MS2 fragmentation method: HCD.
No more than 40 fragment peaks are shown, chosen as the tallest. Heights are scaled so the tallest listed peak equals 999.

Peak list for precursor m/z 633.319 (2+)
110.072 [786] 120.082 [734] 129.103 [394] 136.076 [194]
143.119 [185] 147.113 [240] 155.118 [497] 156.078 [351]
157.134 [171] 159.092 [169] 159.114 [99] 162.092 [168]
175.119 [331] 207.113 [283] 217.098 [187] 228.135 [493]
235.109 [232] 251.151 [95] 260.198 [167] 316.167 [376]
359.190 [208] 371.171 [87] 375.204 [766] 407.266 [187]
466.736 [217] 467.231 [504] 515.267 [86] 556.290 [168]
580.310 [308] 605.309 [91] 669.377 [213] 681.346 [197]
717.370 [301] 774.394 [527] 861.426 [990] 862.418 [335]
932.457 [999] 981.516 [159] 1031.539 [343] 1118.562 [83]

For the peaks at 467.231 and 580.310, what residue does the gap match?
The distance between the peaks is 113.079, which fits the residue mass of leucine or isoleucine (L/I), 113.084.

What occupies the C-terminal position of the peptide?
Arginine, R.

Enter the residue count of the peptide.
Length: 11 residues.

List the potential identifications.
FSVASGHLYER (99%)

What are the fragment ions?
imm. H (110.072) | imm. F (120.082) | imm. Y (136.076) | y1 (175.119) | a2 (207.113) | b2-18 (217.098) | b2 (235.109) | int(HL) (251.151) | b3-18 (316.167) | y5^2 (359.190) | y8^2 (466.736) | y3 (467.231) | y4 (580.310) | y5 (717.370) | y6 (774.394) | y7 (861.426) | y8 (932.457) | y9 (1031.539) | y10 (1118.562)

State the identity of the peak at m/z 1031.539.
Peak at m/z 1031.539, assigned y9: the last 9 residues (VASGHLYER), charge 1+.